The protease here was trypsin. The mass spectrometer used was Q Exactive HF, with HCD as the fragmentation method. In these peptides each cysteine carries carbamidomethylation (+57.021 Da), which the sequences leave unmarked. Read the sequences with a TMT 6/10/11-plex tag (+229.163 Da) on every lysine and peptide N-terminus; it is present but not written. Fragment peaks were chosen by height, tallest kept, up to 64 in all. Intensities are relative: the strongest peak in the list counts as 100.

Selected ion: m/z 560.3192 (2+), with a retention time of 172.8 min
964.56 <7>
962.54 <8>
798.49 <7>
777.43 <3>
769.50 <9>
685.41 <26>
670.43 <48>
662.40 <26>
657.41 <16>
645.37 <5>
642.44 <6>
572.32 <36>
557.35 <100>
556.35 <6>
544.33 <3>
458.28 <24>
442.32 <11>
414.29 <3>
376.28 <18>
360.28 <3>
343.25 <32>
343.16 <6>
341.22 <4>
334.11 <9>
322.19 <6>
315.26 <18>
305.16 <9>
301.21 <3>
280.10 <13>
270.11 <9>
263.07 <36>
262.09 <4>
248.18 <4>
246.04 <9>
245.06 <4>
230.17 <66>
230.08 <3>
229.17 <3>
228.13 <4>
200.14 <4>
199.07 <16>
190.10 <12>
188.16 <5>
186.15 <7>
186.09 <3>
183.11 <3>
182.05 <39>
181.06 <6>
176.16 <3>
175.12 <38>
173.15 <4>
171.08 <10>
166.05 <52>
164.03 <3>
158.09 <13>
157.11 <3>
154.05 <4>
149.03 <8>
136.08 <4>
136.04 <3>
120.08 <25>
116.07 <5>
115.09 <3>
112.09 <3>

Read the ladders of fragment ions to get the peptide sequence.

Precursor m/z 560.3192, charge 2+, neutral mass 1118.624 Da.

The b series is read from the N-terminus and starts from a proton (1.007):
b1 343.25: +342.24 = L/I with the terminal +229.16
b2 442.32: +99.07 = V
b3 557.35: +115.03 = D
b4 670.43: +113.08 = L/I
b5 769.50: +99.07 = V
Delta mass, final b ion to full peptide (MH+ minus water): 332.12 = an unassigned stretch

Combined: LVDLV[332.12 Da]. These steps give only the mass of each gap. L is written for L/I.

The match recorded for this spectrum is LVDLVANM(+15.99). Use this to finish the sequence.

- ANM(+15.99): calculated 332.115, observed 332.12
Whole peptide: calculated 1118.621 Da, measured 1118.624.

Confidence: near certain, 99%
Assignments: {"557.35": "b3+", "230.17": "cleaved tag", "166.05": "y1+", "670.43": "b4+", "263.07": "y2-NH3+", "343.25": "b1+", "315.26": "a1+", "280.10": "y2+", "442.32": "b2+", "769.50": "b5+", "334.11": "y3-NH3+", "642.44": "a4+", "262.09": "y2-H2O+"}